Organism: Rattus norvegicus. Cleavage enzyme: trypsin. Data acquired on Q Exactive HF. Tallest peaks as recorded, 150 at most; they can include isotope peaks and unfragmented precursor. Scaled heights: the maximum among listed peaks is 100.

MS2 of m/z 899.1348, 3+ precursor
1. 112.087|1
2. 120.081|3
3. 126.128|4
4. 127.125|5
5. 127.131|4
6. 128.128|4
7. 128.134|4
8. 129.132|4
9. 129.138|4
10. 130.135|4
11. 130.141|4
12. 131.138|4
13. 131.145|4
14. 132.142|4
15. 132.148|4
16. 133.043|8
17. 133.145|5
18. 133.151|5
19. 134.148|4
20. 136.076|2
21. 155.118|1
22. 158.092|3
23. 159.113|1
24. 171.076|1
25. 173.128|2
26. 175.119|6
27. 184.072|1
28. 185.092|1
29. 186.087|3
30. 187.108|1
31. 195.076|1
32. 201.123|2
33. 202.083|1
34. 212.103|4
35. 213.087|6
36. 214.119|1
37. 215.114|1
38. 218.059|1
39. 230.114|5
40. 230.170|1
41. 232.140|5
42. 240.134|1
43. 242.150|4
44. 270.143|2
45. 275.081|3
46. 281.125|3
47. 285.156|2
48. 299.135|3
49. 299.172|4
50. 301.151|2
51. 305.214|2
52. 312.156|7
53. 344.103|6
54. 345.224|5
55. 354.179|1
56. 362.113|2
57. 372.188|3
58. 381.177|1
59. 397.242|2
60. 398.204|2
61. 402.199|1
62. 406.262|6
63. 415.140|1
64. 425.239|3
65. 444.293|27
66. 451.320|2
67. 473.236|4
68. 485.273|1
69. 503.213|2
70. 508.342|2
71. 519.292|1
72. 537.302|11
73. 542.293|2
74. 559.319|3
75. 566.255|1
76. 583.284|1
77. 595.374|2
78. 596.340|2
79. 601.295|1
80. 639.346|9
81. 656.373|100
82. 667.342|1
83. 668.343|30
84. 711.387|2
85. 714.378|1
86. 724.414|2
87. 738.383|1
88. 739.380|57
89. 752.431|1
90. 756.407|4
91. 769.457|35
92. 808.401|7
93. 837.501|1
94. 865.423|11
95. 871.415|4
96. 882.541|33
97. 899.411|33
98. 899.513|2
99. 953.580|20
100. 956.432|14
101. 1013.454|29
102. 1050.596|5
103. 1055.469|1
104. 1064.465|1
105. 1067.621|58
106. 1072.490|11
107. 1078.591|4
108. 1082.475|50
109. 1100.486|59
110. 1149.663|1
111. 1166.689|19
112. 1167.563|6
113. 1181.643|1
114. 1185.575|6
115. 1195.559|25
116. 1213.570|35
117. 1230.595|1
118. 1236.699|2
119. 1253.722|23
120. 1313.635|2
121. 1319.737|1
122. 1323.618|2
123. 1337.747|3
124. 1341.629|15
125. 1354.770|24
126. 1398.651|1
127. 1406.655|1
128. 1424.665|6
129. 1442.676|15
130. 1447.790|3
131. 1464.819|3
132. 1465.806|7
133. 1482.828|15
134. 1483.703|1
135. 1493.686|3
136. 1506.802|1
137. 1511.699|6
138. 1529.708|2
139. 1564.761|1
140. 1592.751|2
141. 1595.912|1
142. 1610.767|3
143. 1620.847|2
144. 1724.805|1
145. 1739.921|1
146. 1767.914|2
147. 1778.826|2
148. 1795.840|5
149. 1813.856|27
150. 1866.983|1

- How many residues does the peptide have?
  It has 23 residues.

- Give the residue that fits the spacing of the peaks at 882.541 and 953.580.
  Gap of 71.039 observed, consistent with residue mass 71.037 for alanine (A).

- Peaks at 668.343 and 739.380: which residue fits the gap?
  Between the peaks lies a gap of 71.037, matching alanine (A), for which the residue mass is 71.037.

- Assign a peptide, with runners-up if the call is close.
  [+304.2071]-TMMAC[+57.0215]GGSIQTSVNALIPDVLGR (firm, 99%)

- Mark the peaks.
  y6 = 656.373 | b8 = 1100.486 | y10 = 1067.621 | b4 = 739.380 | b8-18 = 1082.475 | y7 = 769.457 | b9 = 1213.570 | y8 = 882.541 | b3 = 668.343 | b7 = 1013.454 | y4 = 444.293 | b15 = 1813.856 | b9-18 = 1195.559 | y13 = 1354.770 | y12 = 1253.722 | y9 = 953.580 | y11 = 1166.689 | y14 = 1482.828 | b11 = 1442.676 | b10 = 1341.629 | b6 = 956.432 | a8 = 1072.490 | b2 = 537.302 | y6-17 = 639.346 | imm(C(cam)) = 133.043 | int PDV = 312.156 | y14-17 = 1465.806 | y1 = 175.119 | int PD = 213.087 | b1 = 406.262 | a9 = 1185.575 | b12-18 = 1511.699 | b11-18 = 1424.665 | y3 = 345.224 | y2 = 232.140 | b15-18 = 1795.840 | y10-17 = 1050.596 | tag reporter = 133.145 | tag reporter = 133.151 | int QT = 230.114 | tag reporter = 127.125 | int QT-18 = 212.103 | tag reporter = 130.135 | tag reporter = 128.128 | tag reporter = 131.145 | tag reporter = 132.148 | int IQ = 242.150 | tag reporter = 129.138 | tag reporter = 131.138 | tag reporter = 128.134 | tag reporter = 132.142 | tag reporter = 126.128 | tag reporter = 130.141 | tag reporter = 127.131 | tag reporter = 129.132 | tag reporter = 134.148 | int NAL = 299.172 | int SVNA = 372.188 | int NA = 186.087 | y13-17 = 1337.747 | int IPDV = 425.239 | int C[+57.0215]GG = 275.081 | b13-18 = 1610.767 | y5 = 559.319 | y14-18 = 1464.819 | y1-17 = 158.092 | y12-17 = 1236.699 | b10-18 = 1323.618 | int SI-28 = 173.128 | a4 = 711.387 | int VNA = 285.156 | int C[+57.0215]GGS = 362.113 | y5-17 = 542.293 | a10 = 1313.635 | int SI = 201.123 | whole tag = 305.214 | int SVN = 301.151 | b12 = 1529.708 | int GGS-18 = 184.072 | int VN = 214.119 | y11-17 = 1149.663 | int PD-28 = 185.092 | int TSVN = 402.199 | b14-18 = 1724.805 | y7-17 = 752.431 | y2-17 = 215.114 | int C[+57.0215]G = 218.059 | int SV-28 = 159.113 | b2-18 = 519.292 | int SV = 187.108 | imm(R-17) = 112.087 | int GGS = 202.083 | y15 = 1595.912

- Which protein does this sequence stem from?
  T-complex protein 1 subunit eta (Cct7, A0A8I6AR12), residues 322 to 344.